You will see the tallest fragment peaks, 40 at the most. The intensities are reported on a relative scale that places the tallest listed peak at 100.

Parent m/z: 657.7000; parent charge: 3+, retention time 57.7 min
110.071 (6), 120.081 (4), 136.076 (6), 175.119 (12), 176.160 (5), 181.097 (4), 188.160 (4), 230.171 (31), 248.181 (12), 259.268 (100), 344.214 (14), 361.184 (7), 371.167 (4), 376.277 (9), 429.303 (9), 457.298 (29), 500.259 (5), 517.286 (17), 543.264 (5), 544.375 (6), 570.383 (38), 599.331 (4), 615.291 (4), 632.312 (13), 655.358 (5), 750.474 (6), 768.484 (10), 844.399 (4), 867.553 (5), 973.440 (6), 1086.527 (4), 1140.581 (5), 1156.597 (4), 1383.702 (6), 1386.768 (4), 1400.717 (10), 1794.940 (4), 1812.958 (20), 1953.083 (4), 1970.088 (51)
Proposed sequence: [TMT6plex]-NLIPTVIEQTN[Deamidated]RGER isolated at M+1 [0.90]
Molecular formula: C81[13C]4H145N24[15N]O28
Monoisotopic mass: 1969.0795 Da
Explained intensity: 58%
Bonds covered: 9 of 14
Protein match: ATP-dependent Clp protease proteolytic subunit (clpP, P80244)
Precursor neutral mass: 1970.078 Da (M+1 peak)
Matched peaks:
175.119: y1
361.184: y3
181.097: y3^2
517.286: y4
632.312: y5
1400.717: y12
344.214: b1
457.298: b2
570.383: b3
768.484: b5
867.553: b6
500.259: y4-NH3
615.291: y5-NH3
844.399: y7-NH3
973.440: y8-NH3
1086.527: y9-NH3
1383.702: y12-NH3
750.474: b5-H2O
429.303: a2
1970.088: precursor
230.171: cleaved tag

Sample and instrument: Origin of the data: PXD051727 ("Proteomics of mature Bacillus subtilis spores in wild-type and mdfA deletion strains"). The material is from Bacillus subtilis PY79. Conditions of this sample: strain: PY79; material: mature spores; extract: high pH reversed-phase peptide fraction; fraction: 4. The digestion used trypsin. Recorded on Orbitrap Fusion.